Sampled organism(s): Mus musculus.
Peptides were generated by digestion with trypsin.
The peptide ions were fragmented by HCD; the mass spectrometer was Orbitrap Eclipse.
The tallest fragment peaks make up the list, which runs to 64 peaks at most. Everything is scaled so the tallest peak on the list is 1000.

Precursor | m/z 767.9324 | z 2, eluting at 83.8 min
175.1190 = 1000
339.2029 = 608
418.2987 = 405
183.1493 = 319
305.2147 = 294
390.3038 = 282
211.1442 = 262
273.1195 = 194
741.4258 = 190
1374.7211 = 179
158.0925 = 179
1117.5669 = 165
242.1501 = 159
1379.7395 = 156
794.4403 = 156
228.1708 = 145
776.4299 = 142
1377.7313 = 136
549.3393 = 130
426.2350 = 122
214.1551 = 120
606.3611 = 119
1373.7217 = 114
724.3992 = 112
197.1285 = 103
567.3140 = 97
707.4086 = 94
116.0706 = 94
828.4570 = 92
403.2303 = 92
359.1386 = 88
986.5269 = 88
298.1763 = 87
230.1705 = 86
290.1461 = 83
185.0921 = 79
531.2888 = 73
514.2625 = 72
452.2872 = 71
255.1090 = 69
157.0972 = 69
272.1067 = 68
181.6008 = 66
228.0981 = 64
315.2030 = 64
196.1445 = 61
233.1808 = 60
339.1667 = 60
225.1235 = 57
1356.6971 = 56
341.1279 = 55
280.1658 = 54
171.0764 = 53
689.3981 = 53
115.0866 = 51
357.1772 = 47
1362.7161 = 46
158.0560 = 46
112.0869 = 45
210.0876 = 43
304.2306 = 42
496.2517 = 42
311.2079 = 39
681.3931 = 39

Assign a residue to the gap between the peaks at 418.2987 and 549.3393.
A difference of 131.0406 is observed; it matches methionine (M), residue mass 131.0405.

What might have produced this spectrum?
[TMTpro]-IMGTSPLQIDR - 0.99

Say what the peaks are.
* 175.1190 = y1
* 339.2029 = int PLQ
* 418.2987 = b1
* 183.1493 = int PL-CO
* 305.2147 = cleaved tag
* 390.3038 = a1
* 211.1442 = int PL
* 273.1195 = y2-NH3
* 741.4258 = y6
* 158.0925 = y1-NH3
* 1117.5669 = y10
* 242.1501 = int LQ
* 794.4403 = b5
* 776.4299 = b5-H2O
* 549.3393 = b2
* 426.2350 = int SPLQ
* 214.1551 = int LQ-CO
* 606.3611 = b3
* 724.3992 = y6-NH3
* 567.3140 = int PLQID
* 707.4086 = b4
* 828.4570 = y7
* 403.2303 = y3
* 986.5269 = y9
* 298.1763 = int SPL
* 290.1461 = y2
* 185.0921 = int SP
* 531.2888 = y4
* 514.2625 = y4-NH3
* 452.2872 = int PLQI
* 157.0972 = int SP-CO
* 280.1658 = int SPL-H2O
* 689.3981 = b4-H2O
* 357.1772 = int QID
* 112.0869 = imm. R-NH3

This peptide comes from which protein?
Carbamoyl-phosphate synthase [ammonia], mitochondrial (Cps1, Q8C196), residues 1075 to 1085.

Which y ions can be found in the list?
y1, y2, y3, y4, y6, y7, y9 and y10.

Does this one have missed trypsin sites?
Missed sites: 0.